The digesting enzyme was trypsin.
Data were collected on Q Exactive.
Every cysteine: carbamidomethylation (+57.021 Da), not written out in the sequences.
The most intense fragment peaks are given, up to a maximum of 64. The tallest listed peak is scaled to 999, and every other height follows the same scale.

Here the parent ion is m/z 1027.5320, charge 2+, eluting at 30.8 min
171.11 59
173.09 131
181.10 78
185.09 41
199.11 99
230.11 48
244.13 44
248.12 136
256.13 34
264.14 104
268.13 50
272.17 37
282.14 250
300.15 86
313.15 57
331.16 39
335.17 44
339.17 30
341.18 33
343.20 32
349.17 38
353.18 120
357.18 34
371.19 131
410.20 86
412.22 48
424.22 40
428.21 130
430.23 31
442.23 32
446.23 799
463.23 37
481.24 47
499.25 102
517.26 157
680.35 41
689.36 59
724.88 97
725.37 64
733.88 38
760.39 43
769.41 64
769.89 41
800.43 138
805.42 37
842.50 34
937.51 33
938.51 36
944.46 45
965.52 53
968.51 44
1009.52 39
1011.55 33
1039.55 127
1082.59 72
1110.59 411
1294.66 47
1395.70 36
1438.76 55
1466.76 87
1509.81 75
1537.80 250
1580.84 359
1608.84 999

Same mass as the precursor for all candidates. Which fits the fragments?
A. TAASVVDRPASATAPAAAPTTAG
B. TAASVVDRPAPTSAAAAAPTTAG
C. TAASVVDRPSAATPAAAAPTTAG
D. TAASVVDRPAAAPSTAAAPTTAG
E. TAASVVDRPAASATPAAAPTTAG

Chosen: D (TAASVVDRPAAAPSTAAAPTTAG). Matches (b and y ions) = 16 for A, 16 for B, 15 for C, 21 for D and 17 for E.

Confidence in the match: 99%
Annotated peaks: internal PT-CO = 171.11, b2 = 173.09, internal PT-H2O = 181.10, internal PS = 185.09, internal PT = 199.11, y3-H2O = 230.11, b3 = 244.13, y3 = 248.12, internal APS = 256.13, internal PTT-H2O = 282.14, internal PTT = 300.15, b4-H2O = 313.15, b4 = 331.16, internal AAPT = 341.18, y4 = 349.17, internal APST = 357.18, internal APTT = 371.19, b5-H2O = 412.22, y5-H2O = 428.21, b5 = 430.23, y5 = 446.23, y6-H2O = 499.25, y6 = 517.26, b15-H2O(2+) = 689.36, b16-H2O(2+) = 724.88, b16-NH3(2+) = 725.37, b16(2+) = 733.88, y9 = 760.39, b17(2+) = 769.41, b8 = 800.43, y11 = 944.46, b10 = 968.51, b11 = 1039.55, a12 = 1082.59, b12 = 1110.59, b14 = 1294.66, b15 = 1395.70, a16 = 1438.76, b16 = 1466.76, b17 = 1537.80, a18 = 1580.84, b18 = 1608.84